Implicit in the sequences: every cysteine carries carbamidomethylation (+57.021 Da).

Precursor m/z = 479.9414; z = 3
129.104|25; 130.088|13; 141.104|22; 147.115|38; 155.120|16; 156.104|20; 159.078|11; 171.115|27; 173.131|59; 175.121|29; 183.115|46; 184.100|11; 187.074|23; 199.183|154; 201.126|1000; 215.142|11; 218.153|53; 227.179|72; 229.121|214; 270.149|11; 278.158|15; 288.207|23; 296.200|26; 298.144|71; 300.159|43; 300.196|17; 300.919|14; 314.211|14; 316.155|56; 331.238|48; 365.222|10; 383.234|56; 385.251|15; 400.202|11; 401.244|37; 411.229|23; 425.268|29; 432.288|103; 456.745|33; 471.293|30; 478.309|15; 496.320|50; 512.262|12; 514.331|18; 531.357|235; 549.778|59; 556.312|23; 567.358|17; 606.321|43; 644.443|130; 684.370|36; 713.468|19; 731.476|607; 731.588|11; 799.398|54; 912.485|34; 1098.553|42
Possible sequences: {"ILIGELDQMHLR": "99%"}
Molecular formula: C63H108N18O18S; Precursor mass error: +14.9 ppm; Bonds covered: 9 of 11; Precursor neutral mass: 1436.802 Da
Explained peaks: y_1 at 175.121, a_2 at 199.183, b_2 at 227.179, y_4-17^2 at 270.149, y_2 at 288.207, y_6^2 at 400.202, y_3 at 425.268, y_7^2 at 456.745, y_8-18^2 at 512.262, y_9^2 at 549.778, y_4 at 556.312, y_10^2 at 606.321, y_5 at 684.370, y_6 at 799.398, y_7 at 912.485, y_9 at 1098.553
Probably co-isolated: DLSIVTLAK (2+, m/z 480.30): y_1 at 147.115, y_2 at 218.153, b_2 at 229.121, b_3 at 316.155, y_3 at 331.238, y_4 at 432.288, y_5 at 531.357, y_6 at 644.443, y_7 at 731.476

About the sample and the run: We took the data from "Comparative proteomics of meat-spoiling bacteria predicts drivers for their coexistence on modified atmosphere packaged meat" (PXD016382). Conditions of this sample: material: bacterial cells; medium: meat simulation medium; time: exponential growth phase. The protease used was trypsin. Measured on Q Exactive HF-X (HCD).